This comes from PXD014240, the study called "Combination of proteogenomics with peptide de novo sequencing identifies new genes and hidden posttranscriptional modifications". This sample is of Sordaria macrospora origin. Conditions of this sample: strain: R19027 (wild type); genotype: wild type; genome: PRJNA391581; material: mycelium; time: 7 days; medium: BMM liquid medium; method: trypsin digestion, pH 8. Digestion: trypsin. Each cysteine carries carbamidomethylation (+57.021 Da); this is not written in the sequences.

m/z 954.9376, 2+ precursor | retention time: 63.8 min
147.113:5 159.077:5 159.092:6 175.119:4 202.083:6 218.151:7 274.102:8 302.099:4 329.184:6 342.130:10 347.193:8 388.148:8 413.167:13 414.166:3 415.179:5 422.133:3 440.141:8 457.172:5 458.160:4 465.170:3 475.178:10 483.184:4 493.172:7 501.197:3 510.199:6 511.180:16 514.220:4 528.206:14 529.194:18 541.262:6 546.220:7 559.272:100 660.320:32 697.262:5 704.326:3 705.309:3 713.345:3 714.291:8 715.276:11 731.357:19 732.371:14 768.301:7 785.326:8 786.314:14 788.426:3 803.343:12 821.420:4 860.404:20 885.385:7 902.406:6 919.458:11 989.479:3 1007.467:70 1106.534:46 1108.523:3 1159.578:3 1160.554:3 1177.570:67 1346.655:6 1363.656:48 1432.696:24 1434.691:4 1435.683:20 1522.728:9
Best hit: TGDNSAWAVFEATPDEAK (prob. 0.99)
Modified residues: none
Monoisotopic mass: 1907.8537 Da
Precursor error: +3.6 ppm
Matched intensity: 77%
Backbone bonds with an ion: 15 of 17
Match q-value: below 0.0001
Precursor neutral mass: 1907.861 Da
Labelled peaks: 147.113 is y1 | 159.077 is b2 | 159.092 is immonium W | 202.083 is int NS | 218.151 is y2 | 274.102 is b3 | 329.184 is y3-H2O | 342.130 is int PDE | 347.193 is y3 | 388.148 is b4 | 413.167 is int PDEA | 457.172 is b5-H2O | 475.178 is b5 | 528.206 is b6-H2O | 529.194 is b6-NH3 | 541.262 is y5-H2O | 546.220 is b6 | 559.272 is y5 | 660.320 is y6 | 713.345 is y7-H2O | 714.291 is b7-H2O | 715.276 is b7-NH3 | 731.357 is y7 | 785.326 is b8-H2O | 786.314 is b8-NH3 | 803.343 is b8 | 860.404 is y8 | 885.385 is b9-NH3 | 902.406 is b9 | 1007.467 is y9 | 1106.534 is y10 | 1159.578 is y11-H2O | 1160.554 is y11-NH3 | 1177.570 is y11 | 1363.656 is y12 | 1434.691 is y13